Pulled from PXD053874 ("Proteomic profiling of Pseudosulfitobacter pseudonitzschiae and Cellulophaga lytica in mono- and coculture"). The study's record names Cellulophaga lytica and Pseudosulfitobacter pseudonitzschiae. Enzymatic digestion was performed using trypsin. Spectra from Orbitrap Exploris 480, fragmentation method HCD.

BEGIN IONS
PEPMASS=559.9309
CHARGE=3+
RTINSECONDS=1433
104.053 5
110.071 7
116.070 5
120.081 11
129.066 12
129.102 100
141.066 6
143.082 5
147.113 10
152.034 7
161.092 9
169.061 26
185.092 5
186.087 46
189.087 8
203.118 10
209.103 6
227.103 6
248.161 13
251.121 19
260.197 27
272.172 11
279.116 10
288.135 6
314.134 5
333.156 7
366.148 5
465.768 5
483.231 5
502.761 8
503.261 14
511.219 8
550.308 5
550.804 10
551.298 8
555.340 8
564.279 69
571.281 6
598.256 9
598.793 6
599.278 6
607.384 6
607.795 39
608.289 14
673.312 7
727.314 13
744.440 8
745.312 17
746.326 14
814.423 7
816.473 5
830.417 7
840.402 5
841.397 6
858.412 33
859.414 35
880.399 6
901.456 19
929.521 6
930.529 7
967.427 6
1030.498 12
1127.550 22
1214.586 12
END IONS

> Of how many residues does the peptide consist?
The peptide is 15 residues long.

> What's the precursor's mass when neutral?
1676.771 Da, obtained as 3 × (m/z − 1.00728).

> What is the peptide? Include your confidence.
GQFMSPESMQHAVTK
Estimated confidence: 0.99
Alternatives: nothing close

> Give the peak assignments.
104.053 = immonium M | 110.071 = immonium H | 116.070 = y(2)-NH3^2 | 120.081 = immonium F | 129.102 = y(1)-H2O | 147.113 = y(1) | 169.061 = b(2)-NH3 | 186.087 = b(2) | 248.161 = y(2) | 314.134 = int. SPE | 333.156 = b(3) | 366.148 = int. FMS | 564.279 = y(10)^2 | 598.793 = y(11)-H2O^2 | 599.278 = y(11)-NH3^2 | 607.795 = y(11)^2 | 673.312 = y(12)^2 | 814.423 = y(7) | 901.456 = y(8) | 1030.498 = y(9) | 1127.550 = y(10) | 1214.586 = y(11)